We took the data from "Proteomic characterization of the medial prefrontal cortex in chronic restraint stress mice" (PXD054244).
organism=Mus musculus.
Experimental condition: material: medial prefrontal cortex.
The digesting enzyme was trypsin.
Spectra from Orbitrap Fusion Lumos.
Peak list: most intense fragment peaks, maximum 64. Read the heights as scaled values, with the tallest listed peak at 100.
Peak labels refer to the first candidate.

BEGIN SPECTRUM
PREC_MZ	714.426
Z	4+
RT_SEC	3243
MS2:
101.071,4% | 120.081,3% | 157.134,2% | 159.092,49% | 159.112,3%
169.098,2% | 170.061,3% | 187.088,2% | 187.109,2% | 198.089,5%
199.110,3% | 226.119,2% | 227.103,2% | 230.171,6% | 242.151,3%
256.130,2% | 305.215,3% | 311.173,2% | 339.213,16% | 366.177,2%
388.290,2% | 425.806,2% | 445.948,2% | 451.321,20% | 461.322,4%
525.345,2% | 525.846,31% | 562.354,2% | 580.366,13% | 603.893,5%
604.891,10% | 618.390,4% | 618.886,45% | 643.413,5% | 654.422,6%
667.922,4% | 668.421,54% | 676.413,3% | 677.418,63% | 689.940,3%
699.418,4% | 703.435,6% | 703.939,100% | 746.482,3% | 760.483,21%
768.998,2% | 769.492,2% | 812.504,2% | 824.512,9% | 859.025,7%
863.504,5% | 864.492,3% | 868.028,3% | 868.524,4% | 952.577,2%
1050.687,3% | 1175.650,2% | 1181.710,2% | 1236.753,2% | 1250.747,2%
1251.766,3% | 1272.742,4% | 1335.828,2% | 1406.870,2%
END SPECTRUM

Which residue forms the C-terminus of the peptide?
Residue: lysine (K).

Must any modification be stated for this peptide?
Yes, as follows: a TMTpro tag on the N-terminus, a TMTpro tag on K1 and a TMTpro tag on K17.

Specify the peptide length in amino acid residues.
Residues: 17.

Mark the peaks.
y1 451.32
y2 580.37
y3 677.42
y3++ 339.21
y4 863.50
b2++ 425.81
b3++ 461.32
b4 1050.69
b4++ 525.85
b5++ 618.89
b6 1335.83
b6++ 668.42
b7 1406.87
b7++ 703.94
b8++ 760.48
b9++ 824.51
b10++ 868.03
y2-H2O 562.35
b10-H2O++ 859.03
int. SV-CO 159.11
int. SV-H2O 169.10
int. SV 187.11
int. PE-CO 199.11
int. PE 227.10
int. IQ 242.15
Imm-Q 101.07
Imm-W 159.09
intact tag 305.22
b10++ 13C 868.52

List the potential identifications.
[+304.2071]-K[+304.2071]LAEWVAIQSVSAWPEK[+304.2071]
Confidence: firm

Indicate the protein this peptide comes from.
Cytosolic non-specific dipeptidase (Cndp2, Q9D1A2), residues 21 to 37.

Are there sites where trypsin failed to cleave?
n = 1; after K1.